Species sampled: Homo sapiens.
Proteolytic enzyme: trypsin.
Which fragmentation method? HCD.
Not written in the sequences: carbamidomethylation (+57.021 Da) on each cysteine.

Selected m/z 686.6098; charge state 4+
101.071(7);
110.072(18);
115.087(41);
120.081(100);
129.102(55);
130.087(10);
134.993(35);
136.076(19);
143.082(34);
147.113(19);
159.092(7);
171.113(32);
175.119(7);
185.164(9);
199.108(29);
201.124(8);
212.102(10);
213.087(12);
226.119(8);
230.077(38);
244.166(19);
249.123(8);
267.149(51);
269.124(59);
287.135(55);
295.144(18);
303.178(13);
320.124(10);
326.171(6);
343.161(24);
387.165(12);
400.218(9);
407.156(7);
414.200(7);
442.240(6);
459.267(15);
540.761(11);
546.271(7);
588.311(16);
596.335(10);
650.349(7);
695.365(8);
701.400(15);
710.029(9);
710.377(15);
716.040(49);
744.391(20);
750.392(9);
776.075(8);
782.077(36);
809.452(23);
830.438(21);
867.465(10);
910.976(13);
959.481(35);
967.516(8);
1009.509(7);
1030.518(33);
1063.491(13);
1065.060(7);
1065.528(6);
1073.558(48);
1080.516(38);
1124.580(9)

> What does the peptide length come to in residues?
Residue count: 25.

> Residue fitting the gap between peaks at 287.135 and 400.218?
That is a gap of 113.083, so it matches leucine or isoleucine (L/I) (residue mass 113.084).

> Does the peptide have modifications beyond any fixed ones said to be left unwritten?
Yes, it is modified: carbamylation on the N-terminus.

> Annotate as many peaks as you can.
147.113 is y1 | 442.240 is y4 | 596.335 is y11^2 | 867.465 is y15^2 | 910.976 is y16^2 | 1073.558 is y19^2 | 716.040 is y19^3 | 782.077 is y21^3 | 143.082 is b1 | 287.135 is b3 | 400.218 is b4 | 695.365 is b7 | 967.516 is b18^2 | 129.102 is y1-H2O | 130.087 is y1-NH3 | 267.149 is y2-NH3 | 212.102 is b2-H2O | 269.124 is b3-H2O | 115.087 is a1 | 171.113 is int(GL) | 199.108 is int(PT) | 201.124 is int(LS) | 213.087 is int(PD) | 326.171 is int(PDL) | 414.200 is int(QLDG) | 101.071 is imm. Q | 110.072 is imm. H | 159.092 is imm. W

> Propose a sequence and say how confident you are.
(carb)-VSGLPTPDLSWQLDGKPVRPDSAHK
Chance of being right: 0.99

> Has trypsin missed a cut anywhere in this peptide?
Missed sites: 0.

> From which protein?
Palladin (PALLD, Q8WX93), residues 1158 to 1182.